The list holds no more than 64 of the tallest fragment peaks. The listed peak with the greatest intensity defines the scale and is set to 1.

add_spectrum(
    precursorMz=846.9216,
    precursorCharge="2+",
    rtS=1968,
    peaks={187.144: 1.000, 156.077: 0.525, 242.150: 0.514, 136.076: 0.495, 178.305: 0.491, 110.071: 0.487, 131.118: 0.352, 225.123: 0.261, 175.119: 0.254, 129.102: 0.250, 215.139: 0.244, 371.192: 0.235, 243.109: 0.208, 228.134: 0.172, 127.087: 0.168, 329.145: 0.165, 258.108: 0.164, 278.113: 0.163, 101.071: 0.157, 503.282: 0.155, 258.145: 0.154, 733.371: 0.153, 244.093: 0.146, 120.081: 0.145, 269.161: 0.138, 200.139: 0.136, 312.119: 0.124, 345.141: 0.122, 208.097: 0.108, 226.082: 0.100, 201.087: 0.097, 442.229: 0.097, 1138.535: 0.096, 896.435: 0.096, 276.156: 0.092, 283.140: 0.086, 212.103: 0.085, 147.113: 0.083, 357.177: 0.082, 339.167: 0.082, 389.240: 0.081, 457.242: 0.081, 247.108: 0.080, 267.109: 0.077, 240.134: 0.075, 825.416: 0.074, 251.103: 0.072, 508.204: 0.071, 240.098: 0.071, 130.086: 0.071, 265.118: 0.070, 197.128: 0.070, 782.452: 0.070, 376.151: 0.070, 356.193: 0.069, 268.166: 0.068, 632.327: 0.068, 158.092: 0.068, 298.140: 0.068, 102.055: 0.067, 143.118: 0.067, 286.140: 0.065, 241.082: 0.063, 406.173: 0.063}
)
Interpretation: LQEAINQYTENLEK (99%)
Modified residues: none | Chemical formula: C73H117N19O27 | Precursor mass error: -4.7 ppm | Cleavages seen: 11 of 13 | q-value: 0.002 | Protein: EGF-like domain-containing protein (O3P69_001466, A0AAW0UXX4) | Measured neutral mass: 1691.829 Da
Ions assigned: 101.071 [imm Q] | 102.055 [imm E] | 129.102 [y1-H2O] | 130.086 [y1-NH3] | 136.076 [imm Y] | 147.113 [y1] | 225.123 [b2-NH3] | 242.150 [b2] | 258.145 [y2-H2O] | 276.156 [y2] | 329.145 [int(QEA)] | 339.167 [int(ENL-H2O)] | 345.141 [int(TEN)] | 356.193 [int(INQ)] | 357.177 [int(ENL)] | 371.192 [b3] | 389.240 [y3] | 406.173 [int(NQY)] | 442.229 [b4] | 503.282 [y4] | 508.204 [int(YTEN)] | 632.327 [y5] | 733.371 [y6] | 896.435 [y7] | 1138.535 [y9]

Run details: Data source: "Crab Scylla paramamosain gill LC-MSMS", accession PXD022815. The specimen is from Scylla paramamosain. The digestion used trypsin. The measurements used Orbitrap Fusion Lumos as the mass spectrometer and HCD for fragmentation.